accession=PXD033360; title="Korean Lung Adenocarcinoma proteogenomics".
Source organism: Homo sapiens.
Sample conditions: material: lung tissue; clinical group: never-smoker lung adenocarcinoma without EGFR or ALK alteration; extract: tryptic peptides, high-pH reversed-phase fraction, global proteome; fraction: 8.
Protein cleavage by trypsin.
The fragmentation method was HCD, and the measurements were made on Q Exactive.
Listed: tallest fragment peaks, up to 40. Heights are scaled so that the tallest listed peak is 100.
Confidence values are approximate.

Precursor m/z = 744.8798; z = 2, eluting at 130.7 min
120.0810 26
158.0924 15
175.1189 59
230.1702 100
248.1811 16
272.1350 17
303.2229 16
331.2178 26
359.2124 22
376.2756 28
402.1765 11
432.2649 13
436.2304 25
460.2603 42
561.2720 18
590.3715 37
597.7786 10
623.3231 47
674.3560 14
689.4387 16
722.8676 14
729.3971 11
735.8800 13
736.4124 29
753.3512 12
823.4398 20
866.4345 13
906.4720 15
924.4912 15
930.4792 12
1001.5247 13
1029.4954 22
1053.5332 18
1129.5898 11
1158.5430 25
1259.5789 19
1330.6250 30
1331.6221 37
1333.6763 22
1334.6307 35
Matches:
* (tmt)-TEYISTEFNR, probability 99%
Modified residues: a TMT 6/10/11-plex tag on the N-terminus
Error: -0.6 ppm
Bonds covered: 8 of 9
Organism: Homo sapiens
Measured neutral mass: 1487.745 Da
Order taken from the database: F8-N9
Peak labels:
175.1189	y1 +R
436.2304	y3 +FN
753.3512	y6 +STE
866.4345	y7 +I
1029.4954	y8 +Y
1158.5430	y9 +E
331.2178	b1 +(tmt)-T
460.2603	b2 +E
623.3231	b3 +Y
736.4124	b4 +I
823.4398	b5 +S
924.4912	b6 +T
1053.5332	b7 +E
158.0924	y1-NH3
272.1350	y2-NH3
906.4720	b6-H2O
303.2229	a1
432.2649	a2
735.8800	precursor-H2O++
120.0810	immonium F
230.1702	intact tag
Likely also present: (tmt)-ESDIM(ox)TTNGVIHVVDK(tmt) (3+), giving y1 376.2756, b3 561.2720, y3 590.3715, b4 674.3560, y4 689.4387